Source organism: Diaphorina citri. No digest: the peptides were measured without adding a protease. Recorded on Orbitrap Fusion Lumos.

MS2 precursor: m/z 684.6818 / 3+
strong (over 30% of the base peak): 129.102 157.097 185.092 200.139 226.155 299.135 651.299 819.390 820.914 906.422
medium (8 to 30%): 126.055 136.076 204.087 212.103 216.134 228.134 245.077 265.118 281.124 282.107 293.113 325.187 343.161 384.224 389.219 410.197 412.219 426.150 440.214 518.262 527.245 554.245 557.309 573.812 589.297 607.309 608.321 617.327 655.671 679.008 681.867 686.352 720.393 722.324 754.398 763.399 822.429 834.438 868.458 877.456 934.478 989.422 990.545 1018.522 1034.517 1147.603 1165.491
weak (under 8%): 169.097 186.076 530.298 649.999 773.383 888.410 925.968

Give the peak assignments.
426.150	y3 +YED
554.245	y4 +K
651.299	y5 +P
819.390	y7 +PA
410.197	y7++
906.422	y8 +S
1034.517	y9 +K
1147.603	y10 +I
681.867	y12++ +SK
763.399	y13++ +Y
820.914	y14++ +D
877.456	y15++ +I
934.478	y16++ +N
655.671	y17+++ +P
185.092	b2 +SP
299.135	b3 +N
412.219	b4 +I
527.245	b5 +D
1018.522	b9
573.812	b10++ +K
617.327	b11++ +S
245.077	y2-H2O
754.398	y13-H2O++
925.968	y16-NH3++
281.124	b3-H2O
282.107	b3-NH3
888.410	b8-NH3
608.321	b11-H2O++
157.097	a2
384.224	a4
679.008	precursor-NH3+++
169.097	internal PA
200.139	internal NI-CO
212.103	internal PN
216.134	internal SK
226.155	internal PK
228.134	internal NI
265.118	internal YE-CO
293.113	internal YE
325.187	internal PNI
343.161	internal NID
389.219	internal PKY
440.214	internal PNID
518.262	internal PKYE
557.309	internal PAPKY
686.352	internal PAPKYE
136.076	Imm-Y

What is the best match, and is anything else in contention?
1. SPNIDYSKIKSPAPKYED (confidence 99%)